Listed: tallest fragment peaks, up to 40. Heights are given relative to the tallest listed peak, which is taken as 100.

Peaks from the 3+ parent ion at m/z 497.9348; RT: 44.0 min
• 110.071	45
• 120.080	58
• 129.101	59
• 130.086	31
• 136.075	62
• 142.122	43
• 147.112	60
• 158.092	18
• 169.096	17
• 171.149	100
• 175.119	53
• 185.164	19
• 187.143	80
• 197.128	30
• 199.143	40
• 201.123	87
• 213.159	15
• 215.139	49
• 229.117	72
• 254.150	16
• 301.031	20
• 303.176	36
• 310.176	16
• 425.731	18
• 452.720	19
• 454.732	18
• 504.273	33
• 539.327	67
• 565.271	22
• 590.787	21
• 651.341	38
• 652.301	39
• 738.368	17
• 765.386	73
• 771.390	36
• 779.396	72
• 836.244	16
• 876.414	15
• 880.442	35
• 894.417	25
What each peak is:
- y1 +K, 147.112
- y2 +Y, 310.176
- y8^2+, 454.732
- y11^2+ +ANS, 590.787
- b2 +VV, 199.143
- y1-H2O, 129.101
- y1-NH3, 130.086
- a2, 171.149
- imm. H, 110.071
- imm. F, 120.080
- imm. Y, 136.075
Best hit: VVLANSHGFIGSYK
Estimated probability: 90%
Error: -3.7 ppm; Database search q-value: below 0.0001; Order not shown by the fragments: A4-S6, H7-S12

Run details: Material from Nitrospira moscoviensis was analysed. Sample conditions: run type: fraction series; strain: M-1; genome: NZ_CP011801.1; material: cells; medium: NOB mineral salts medium with nitrite; setting: membrane bioreactor, steady state; extract: soluble protein fraction, high pH reversed-phase fractionated; fraction: high pH fraction 8. Cleavage enzyme: trypsin. These spectra were measured on Q Exactive.